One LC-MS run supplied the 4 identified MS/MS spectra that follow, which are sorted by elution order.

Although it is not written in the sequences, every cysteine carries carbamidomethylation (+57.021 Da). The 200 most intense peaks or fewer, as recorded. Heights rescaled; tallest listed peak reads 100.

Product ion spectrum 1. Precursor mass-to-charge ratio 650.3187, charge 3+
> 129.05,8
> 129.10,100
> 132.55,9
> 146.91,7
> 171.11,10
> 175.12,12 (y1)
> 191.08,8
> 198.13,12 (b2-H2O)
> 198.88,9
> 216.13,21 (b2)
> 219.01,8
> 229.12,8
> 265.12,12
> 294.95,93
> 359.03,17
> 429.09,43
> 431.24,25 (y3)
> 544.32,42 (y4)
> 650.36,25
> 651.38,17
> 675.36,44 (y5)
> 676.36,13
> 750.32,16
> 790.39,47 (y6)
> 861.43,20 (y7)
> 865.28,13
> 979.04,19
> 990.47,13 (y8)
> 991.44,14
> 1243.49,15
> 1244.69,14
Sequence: SKEEQEKVEADMIQQR with an M+1 precursor, probability 0.90
Observed mass: 1947.934 Da (M+1 peak)

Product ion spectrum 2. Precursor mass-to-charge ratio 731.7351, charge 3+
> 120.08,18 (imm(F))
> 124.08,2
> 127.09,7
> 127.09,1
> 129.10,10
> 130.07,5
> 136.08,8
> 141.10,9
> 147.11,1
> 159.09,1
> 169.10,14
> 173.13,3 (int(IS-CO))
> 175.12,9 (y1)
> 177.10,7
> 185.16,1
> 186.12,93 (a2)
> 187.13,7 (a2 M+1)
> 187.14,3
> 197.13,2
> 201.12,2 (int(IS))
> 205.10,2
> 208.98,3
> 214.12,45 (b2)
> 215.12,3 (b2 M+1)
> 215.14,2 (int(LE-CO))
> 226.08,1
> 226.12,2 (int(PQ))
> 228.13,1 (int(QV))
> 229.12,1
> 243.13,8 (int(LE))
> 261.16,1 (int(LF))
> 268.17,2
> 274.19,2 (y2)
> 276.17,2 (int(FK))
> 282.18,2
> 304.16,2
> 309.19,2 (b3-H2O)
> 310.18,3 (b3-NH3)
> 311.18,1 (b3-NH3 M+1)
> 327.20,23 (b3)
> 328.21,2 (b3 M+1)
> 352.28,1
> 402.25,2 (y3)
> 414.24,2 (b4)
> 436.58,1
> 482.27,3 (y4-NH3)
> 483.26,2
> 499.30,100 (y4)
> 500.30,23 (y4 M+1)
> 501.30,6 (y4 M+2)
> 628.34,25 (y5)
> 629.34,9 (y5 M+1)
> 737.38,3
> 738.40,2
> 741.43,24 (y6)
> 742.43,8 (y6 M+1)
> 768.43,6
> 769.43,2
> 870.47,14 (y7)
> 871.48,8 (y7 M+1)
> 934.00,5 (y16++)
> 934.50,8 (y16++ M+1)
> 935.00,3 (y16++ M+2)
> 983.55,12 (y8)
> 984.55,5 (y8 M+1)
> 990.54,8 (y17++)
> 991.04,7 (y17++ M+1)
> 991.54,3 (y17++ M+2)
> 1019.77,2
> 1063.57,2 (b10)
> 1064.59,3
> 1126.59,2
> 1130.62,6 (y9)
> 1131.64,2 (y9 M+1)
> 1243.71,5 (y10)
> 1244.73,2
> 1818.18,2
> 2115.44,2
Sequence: NVISSSSFKLFLELEPQVR, probability 0.99
Observed mass: 2192.183 Da

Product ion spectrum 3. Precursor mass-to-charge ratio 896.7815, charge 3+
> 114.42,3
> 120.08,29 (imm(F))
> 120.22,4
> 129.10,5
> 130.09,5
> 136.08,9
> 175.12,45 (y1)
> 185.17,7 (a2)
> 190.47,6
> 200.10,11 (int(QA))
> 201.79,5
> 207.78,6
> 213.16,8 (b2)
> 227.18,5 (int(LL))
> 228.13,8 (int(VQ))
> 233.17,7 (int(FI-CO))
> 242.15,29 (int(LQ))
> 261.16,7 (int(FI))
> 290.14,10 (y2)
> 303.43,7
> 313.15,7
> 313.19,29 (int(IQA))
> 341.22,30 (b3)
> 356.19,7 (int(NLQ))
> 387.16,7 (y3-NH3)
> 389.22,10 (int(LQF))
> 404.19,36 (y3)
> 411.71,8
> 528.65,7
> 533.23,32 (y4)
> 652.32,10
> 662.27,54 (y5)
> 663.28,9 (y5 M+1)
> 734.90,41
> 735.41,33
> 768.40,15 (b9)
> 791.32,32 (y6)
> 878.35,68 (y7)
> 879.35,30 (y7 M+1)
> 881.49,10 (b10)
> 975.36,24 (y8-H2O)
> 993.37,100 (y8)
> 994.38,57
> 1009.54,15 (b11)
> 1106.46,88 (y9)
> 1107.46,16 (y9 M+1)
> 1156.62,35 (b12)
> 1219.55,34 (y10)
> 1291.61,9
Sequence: LVQGGGAANLQFIQALLDSEEENDR with an M+1 precursor, probability 0.90
Observed mass: 2687.323 Da (M+1 peak)

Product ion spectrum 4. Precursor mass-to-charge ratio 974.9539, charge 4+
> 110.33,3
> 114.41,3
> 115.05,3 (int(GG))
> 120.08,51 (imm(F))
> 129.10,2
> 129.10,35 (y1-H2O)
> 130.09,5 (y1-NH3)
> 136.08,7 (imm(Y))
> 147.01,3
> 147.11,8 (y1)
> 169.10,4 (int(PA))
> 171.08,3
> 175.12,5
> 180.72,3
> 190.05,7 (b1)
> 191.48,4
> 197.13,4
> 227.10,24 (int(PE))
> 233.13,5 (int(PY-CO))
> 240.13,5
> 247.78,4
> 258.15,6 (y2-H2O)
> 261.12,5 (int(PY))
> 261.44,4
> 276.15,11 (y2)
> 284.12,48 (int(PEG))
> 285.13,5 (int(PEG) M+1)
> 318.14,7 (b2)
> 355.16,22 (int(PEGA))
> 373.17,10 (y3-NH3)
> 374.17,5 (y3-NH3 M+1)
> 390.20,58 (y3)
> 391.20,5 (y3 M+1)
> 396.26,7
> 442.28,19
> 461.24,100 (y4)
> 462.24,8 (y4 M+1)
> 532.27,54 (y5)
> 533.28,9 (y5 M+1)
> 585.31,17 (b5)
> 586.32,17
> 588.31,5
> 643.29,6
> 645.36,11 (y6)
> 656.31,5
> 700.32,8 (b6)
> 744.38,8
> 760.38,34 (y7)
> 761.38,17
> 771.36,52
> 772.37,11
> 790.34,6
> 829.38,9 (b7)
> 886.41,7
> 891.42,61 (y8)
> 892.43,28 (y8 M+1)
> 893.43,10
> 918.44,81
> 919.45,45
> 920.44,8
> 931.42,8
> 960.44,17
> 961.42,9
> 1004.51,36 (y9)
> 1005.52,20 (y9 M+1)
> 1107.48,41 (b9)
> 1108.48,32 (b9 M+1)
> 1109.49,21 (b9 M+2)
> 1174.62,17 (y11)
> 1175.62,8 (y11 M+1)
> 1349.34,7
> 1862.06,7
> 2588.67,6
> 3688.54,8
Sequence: [Acetyl]-M[Oxidation]KPAVDEMFPEGAGPYVDLDEAGGSTGLLMDLAANEK, probability 0.90
Observed mass: 3895.786 Da

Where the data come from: Sample origin: Homo sapiens. Proteolysis was carried out with trypsin. For these spectra the fragmentation method was HCD.